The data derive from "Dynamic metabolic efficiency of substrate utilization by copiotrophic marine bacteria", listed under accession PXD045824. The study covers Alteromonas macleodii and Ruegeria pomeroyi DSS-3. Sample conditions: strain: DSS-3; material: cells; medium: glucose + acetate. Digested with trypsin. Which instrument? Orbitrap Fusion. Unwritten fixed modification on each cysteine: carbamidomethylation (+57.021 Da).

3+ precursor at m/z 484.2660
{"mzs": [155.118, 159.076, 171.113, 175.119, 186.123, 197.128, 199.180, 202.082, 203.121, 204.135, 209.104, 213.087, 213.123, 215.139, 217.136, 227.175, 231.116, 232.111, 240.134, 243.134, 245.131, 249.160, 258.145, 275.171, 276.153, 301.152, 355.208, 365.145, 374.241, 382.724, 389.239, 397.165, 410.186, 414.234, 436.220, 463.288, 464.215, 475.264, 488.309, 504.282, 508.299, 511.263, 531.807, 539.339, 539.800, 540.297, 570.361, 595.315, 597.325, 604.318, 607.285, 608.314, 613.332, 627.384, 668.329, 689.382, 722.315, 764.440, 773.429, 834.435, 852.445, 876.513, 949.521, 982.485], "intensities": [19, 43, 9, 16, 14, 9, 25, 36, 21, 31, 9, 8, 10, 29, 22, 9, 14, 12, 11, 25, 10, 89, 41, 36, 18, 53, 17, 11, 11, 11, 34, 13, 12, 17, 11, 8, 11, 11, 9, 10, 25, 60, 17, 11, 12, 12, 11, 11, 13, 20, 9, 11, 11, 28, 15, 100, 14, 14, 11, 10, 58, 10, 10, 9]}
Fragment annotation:
- 159.076: b2
- 186.123: y2-H2O
- 204.135: y2
- 240.134: b3-H2O
- 258.145: b3
- 275.171: y3
- 374.241: y4
- 382.724: y8 2+
- 475.264: y10 2+
- 531.807: y11 2+
- 570.361: y6
- 597.325: y12 2+
- 627.384: y7
- 764.440: y8
- 949.521: y10
Hits:
1. SAVMLANHGPVVAGK (99%)
Calculated mass: 1449.7762 Da; Bond coverage: 10 of 14; Neutral mass: 1449.776 Da
Further peaks fit a co-eluting peptide: AARPDPASFAIHAK, charge 3, m/z 484.60; its peaks: y3 355.208, b5 511.263, b6 608.314, y7 773.429